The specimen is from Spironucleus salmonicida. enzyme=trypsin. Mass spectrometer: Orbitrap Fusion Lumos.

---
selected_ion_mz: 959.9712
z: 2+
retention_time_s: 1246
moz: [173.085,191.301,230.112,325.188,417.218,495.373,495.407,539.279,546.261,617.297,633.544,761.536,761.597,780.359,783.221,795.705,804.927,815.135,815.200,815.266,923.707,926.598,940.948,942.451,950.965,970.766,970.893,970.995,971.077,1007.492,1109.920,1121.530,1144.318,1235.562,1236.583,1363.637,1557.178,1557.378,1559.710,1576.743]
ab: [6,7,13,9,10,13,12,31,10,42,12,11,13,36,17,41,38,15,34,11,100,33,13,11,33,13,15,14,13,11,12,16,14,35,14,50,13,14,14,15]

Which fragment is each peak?
b2 at 230.112; b3-H2O at 325.188; y3 at 417.218; b5-NH3 at 539.279; y4 at 546.261; y5 at 617.297; y6 at 780.359; parent-H2O(2+) at 950.965; y8 at 1007.492; y9 at 1121.530; y10 at 1235.562; y11 at 1363.637; y13-NH3 at 1559.710; y13 at 1576.743

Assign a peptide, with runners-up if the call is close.
#1 QTLNVQNNNLYAENQR: confident

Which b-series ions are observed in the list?
b2.

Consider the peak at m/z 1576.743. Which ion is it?
That's y13 at m/z 1576.743, in other words the last 13 residues (NVQNNNLYAENQR), charge 1+.

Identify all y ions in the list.
y3, y4, y5, y6, y8, y9, y10, y11 and y13.